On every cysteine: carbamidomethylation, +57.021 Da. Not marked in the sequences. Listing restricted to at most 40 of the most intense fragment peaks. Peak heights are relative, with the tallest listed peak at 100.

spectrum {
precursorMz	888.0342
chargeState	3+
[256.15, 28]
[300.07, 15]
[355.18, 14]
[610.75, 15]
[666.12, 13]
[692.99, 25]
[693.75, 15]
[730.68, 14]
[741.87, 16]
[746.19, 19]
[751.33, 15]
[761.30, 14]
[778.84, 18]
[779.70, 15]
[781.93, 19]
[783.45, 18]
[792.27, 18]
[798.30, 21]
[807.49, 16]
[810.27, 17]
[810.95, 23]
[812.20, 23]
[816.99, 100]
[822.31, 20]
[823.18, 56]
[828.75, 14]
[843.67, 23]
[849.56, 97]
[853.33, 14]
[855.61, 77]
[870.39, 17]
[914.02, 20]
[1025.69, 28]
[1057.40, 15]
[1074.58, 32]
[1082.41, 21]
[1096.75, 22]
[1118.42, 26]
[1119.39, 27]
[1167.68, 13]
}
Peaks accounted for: 256.15 [y2]; 300.07 [b3-H2O or y5++]; 355.18 [y3]; 692.99 [y12-H3PO4++]; 741.87 [y12++]; 751.33 [b7-H3PO4]; 807.49 [b14-H3PO4++]; 849.56 [b7 or y14++]; 853.33 [y8-H3PO4]; 855.61 [parent-H3PO4+++]; 1074.58 [y18-H3PO4++]; 1082.41 [b10-H3PO4]; 1096.75 [b18++]; 1118.42 [y10-H3PO4]; 1167.68 [y20-H3PO4++]
Possible peptides:
  ETSVS(+79.97)K(+8.01)EDTDHEEK(+8.01)AS(+79.97)NEDVTK(+8.01) | 0.45
  ETS(+79.97)VSK(+8.01)EDTDHEEK(+8.01)AS(+79.97)NEDVTK(+8.01) | 0.25
  ETSVS(+79.97)K(+8.01)EDTDHEEK(+8.01)ASNEDVT(+79.97)K(+8.01) | 0.10
Positional isomers that this scan does not fully resolve.
Precursor neutral mass: 2661.081 Da

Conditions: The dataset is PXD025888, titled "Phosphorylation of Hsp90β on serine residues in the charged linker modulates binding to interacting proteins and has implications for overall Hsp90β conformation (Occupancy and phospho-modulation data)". organism=Homo sapiens. Source instrument: Orbitrap Fusion. Fragment m/z values are accurate only to about 0.5.